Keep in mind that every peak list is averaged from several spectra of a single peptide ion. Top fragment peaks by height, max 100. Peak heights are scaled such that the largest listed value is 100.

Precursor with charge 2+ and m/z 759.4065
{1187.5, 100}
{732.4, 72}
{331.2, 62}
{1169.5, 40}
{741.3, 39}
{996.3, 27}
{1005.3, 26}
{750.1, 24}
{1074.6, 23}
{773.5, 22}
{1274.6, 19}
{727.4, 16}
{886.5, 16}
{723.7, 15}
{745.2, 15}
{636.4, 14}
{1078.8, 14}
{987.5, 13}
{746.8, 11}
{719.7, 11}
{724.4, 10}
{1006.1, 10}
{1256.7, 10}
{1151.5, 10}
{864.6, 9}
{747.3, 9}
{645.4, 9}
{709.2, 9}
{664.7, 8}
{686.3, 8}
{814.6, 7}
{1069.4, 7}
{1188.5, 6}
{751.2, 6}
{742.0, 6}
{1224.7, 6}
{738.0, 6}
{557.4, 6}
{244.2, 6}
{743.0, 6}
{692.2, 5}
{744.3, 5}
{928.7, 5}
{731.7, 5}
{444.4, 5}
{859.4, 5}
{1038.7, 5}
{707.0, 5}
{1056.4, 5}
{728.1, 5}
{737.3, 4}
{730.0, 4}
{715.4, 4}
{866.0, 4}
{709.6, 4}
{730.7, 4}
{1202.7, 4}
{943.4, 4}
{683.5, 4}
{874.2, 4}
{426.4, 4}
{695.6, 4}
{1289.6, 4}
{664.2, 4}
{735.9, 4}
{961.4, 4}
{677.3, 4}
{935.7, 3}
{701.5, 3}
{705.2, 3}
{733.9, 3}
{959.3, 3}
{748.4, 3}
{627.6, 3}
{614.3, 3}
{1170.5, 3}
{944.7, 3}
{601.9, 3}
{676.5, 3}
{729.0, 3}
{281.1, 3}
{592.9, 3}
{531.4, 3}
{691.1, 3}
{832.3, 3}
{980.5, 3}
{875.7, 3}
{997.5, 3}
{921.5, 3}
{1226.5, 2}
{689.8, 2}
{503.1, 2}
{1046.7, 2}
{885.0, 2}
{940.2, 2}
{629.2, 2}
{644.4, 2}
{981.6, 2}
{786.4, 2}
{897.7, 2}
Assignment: DLSQSTISEILSPK
How sure: almost certain, 99%
Could also be: none in contention
Mods: none
Molecular formula: C65H112N16O25
Explained intensity: 43%
Bonds covered: 9 of 13
Order taken from the database: D1-L2, Q4-S5, P13-K14
Ions assigned:
- 1187.5: b11
- 331.2: y3
- 1169.5: b11-H2O
- 1074.6: y10 or b10
- 773.5: y7
- 1274.6: b12
- 727.4: b7-H2O
- 886.5: y8
- 745.2: b7
- 636.4: y12-H2O^2
- 987.5: y9
- 1256.7: b12-H2O
- 645.4: y12^2
- 686.3: y6
- 1188.5: b11+i
- 557.4: y5
- 244.2: y2
- 1202.7: y11
- 943.4: b9-H2O
- 1289.6: y12
- 961.4: b9
- 614.3: b6-H2O
- 832.3: b8

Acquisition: The sample derives from Schizosaccharomyces pombe. The fragments were produced by CID. The fragment scans are low resolution (about ±0.5 m/z).